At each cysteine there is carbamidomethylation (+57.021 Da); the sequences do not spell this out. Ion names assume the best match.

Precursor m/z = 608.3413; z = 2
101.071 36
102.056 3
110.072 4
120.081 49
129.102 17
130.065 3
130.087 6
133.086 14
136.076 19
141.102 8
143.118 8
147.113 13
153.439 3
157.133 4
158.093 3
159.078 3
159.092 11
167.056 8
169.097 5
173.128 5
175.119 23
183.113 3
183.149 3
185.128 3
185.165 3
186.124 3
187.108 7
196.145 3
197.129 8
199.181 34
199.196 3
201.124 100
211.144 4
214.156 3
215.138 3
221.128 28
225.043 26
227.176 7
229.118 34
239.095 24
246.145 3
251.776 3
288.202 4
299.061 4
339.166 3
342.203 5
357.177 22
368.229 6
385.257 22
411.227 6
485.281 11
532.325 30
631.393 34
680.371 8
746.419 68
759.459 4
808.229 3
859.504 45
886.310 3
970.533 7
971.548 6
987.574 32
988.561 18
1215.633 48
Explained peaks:
ion	m/z
immonium Q	101.071
immonium F	120.081
y1-NH3+	158.093
y1+	175.119
internal PL-CO	183.149
a2+	201.124
internal PL	211.144
b2+	229.118
y2+	288.202
b3-H2O+	339.166
b3+	357.177
y3-NH3+	368.229
y3+	385.257
y8-H2O++	485.281
y4+	532.325
y5+	631.393
y6+	746.419
y7+	859.504
y8-NH3+	970.533
What it could be:
  DIQIDVFPLR | very strong
Chemical formula: C56H90N14O16
Precursor error: +1.7 ppm
Intensity explained: 54%
Bonds covered: 8 of 9
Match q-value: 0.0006
Protein's organism: Trypanosoma brucei
Neutral mass: 1214.668 Da
Order taken from the database: D1-I2

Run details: The specimen is from Trypanosoma brucei. Conditions of this sample: material: cells; time: bloodstream form. The proteins underwent trypsin digestion. Tandem mass spectra were obtained on Q Exactive. Note that fragments of known charge are reported as if singly charged.